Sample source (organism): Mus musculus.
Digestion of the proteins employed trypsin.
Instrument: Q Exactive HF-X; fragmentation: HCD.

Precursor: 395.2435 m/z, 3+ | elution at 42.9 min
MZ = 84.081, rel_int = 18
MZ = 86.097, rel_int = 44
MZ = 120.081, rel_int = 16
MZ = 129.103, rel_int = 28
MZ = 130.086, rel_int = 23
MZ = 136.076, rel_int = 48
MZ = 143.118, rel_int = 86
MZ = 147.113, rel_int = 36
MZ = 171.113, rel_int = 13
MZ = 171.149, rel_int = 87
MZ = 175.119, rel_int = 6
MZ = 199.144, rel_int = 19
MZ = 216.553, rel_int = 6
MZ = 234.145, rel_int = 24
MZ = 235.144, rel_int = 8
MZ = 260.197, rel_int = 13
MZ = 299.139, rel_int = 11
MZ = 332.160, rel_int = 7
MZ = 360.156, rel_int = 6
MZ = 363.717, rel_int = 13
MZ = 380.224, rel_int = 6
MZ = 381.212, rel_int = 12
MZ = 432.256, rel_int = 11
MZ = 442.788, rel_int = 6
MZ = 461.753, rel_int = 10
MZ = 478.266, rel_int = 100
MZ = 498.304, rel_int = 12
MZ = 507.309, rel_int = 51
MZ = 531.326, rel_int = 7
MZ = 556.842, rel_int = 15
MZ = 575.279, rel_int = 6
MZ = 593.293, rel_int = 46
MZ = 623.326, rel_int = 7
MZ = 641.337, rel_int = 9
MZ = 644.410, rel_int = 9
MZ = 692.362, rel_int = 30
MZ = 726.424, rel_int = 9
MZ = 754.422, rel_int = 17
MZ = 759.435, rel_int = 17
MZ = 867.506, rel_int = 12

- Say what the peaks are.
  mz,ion
84.081,imm K-NH3
86.097,imm L/I
129.103,y1-H2O
130.086,y1-NH3
143.118,a2
147.113,y1
171.113,b2
260.197,y2
442.788,y7(2+)
498.304,y8-H2O(2+)
507.309,y8(2+)
556.842,y9(2+)

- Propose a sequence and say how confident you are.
  1. AVEQIRNILK: confident, 99%
Probable co-eluting peptide: VVDPFSK, 2+, precursor 396.22. Ions: b2 199.144, y2 234.145, y3 381.212, y4 478.266, y5 593.293, y6 692.362